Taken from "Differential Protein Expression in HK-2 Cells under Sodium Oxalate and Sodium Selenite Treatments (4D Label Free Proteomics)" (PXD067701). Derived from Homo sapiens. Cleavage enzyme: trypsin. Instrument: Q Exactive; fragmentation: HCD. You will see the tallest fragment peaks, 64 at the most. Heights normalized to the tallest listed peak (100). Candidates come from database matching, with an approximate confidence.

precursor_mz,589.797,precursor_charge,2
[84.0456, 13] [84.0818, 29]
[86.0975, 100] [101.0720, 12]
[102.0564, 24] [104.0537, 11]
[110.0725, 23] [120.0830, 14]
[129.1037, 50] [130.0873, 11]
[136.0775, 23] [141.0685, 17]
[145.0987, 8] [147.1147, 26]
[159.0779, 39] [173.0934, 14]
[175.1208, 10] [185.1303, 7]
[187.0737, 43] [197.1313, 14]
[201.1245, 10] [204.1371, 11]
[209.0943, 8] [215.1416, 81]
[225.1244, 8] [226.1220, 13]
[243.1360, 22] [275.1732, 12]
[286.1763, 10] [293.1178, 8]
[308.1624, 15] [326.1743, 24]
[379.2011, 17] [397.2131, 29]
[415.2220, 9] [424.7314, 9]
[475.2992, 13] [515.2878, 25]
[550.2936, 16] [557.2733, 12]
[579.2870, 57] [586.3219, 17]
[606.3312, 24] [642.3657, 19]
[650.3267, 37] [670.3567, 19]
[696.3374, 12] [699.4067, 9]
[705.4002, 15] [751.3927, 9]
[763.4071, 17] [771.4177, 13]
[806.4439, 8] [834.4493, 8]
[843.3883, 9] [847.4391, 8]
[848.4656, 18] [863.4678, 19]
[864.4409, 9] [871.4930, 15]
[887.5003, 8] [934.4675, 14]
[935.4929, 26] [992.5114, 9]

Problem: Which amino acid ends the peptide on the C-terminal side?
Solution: Lysine [K].

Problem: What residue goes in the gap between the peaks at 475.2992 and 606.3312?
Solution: Gap 131.0320: methionine (M), residue mass 131.0405.

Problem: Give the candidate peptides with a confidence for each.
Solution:
1. GEEGTVMSLAGK - 99%

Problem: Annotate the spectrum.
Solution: 84.0456 [immonium E-H2O]; 84.0818 [immonium K-NH3]; 86.0975 [immonium L/I]; 102.0564 [immonium E]; 104.0537 [immonium M]; 129.1037 [y1-H2O]; 130.0873 [y1-NH3]; 147.1147 [y1]; 159.0779 [a2]; 187.0737 [b2]; 204.1371 [y2]; 275.1732 [y3]; 475.2992 [y5]; 606.3312 [y6]; 705.4002 [y7]; 806.4439 [y8]; 863.4678 [y9]; 992.5114 [y10]

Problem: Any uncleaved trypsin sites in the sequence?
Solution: There are none.

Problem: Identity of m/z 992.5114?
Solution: m/z 992.5114 = y10; the last 10 residues (EGTVMSLAGK), charge 1+.

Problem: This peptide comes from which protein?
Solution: Mitochondrial import receptor subunit TOM40 homolog (TOMM40, O96008), residues 242 to 253.

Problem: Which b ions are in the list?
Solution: b2.